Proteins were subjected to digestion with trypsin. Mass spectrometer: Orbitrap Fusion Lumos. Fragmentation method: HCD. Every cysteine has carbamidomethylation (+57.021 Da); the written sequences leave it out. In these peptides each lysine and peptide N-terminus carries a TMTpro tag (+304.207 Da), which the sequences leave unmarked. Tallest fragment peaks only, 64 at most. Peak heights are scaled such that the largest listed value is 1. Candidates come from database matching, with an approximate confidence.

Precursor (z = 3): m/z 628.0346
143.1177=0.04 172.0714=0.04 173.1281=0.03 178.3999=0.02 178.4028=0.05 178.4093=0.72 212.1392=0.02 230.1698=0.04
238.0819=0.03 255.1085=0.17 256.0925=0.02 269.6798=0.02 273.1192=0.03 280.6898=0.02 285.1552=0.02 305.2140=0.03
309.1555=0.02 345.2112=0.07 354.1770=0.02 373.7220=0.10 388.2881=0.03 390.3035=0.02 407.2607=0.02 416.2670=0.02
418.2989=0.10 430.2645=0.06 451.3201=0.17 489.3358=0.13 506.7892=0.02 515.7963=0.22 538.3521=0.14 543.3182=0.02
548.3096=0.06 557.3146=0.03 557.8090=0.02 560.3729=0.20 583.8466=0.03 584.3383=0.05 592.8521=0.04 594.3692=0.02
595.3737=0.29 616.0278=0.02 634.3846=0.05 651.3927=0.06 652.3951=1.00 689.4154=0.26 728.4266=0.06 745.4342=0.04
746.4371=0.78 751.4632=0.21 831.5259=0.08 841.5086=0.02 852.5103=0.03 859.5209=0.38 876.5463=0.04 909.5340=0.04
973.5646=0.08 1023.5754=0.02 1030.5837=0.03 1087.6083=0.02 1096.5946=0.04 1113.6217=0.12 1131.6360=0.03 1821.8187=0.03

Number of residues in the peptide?
Length: 14 residues.

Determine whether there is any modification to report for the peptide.
Negative.

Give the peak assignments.
451.3201 y_1, 538.3521 y_2, 269.6798 y_2(2+), 595.3737 y_3, 652.3951 y_4, 751.4632 y_5, 852.5103 y_6, 909.5340 y_7, 1023.5754 y_8, 418.2989 b_1, 489.3358 b_2, 560.3729 b_3, 689.4154 b_4, 746.4371 b_5, 859.5209 b_6, 973.5646 b_7, 1030.5837 b_8, 1131.6360 b_9, 634.3846 y_4-H2O, 728.4266 b_5-H2O, 841.5086 b_6-H2O, 1113.6217 b_9-H2O, 390.3035 a_1, 831.5259 a_6, 172.0714 internal NG, 255.1085 internal NGT-H2O, 273.1192 internal NGT, 285.1552 internal GIN, 305.2140 whole tag

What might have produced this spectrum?
IAAEGINGTVGGSK - high

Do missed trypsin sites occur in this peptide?
It has none.

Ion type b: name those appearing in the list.
b1, b2, b3, b4, b5, b6, b7, b8 and b9.

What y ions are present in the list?
y1, y2, y3, y4, y5, y6, y7 and y8.

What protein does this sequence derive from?
Thiosulfate sulfurtransferase/rhodanese-like domain-containing protein 2 (TSTD2, Q5T7W7), residues 204 to 217.